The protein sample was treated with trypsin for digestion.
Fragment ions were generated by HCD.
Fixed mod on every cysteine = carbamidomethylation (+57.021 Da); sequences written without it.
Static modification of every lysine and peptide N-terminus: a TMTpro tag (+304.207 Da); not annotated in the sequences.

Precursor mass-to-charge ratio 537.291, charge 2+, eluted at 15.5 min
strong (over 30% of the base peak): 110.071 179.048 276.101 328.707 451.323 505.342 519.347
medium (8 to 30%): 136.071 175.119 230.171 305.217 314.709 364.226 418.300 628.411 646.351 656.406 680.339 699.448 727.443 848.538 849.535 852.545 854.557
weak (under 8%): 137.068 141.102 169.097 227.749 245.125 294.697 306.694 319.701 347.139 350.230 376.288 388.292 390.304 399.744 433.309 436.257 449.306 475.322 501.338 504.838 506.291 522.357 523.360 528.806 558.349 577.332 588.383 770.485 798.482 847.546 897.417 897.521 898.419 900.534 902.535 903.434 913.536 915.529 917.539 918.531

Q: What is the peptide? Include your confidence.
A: LTHAAPC - 0.98

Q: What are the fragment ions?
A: 110.071 is Imm-H, 141.102 is int. AP-CO, 169.097 is int. AP, 179.048 is y1, 276.101 is y2, 305.217 is intact tag, 347.139 is y3, 364.226 is b4^2, 390.304 is a1, 399.744 is b5^2, 418.300 is b1, 501.338 is b2-H2O, 519.347 is b2, 628.411 is a3, 656.406 is b3, 699.448 is a4, 727.443 is b4, 770.485 is a5, 798.482 is b5

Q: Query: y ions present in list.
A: y1, y2 and y3.

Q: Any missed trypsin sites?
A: Missed sites: 0.

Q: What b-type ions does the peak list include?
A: b1, b2, b3, b4 and b5.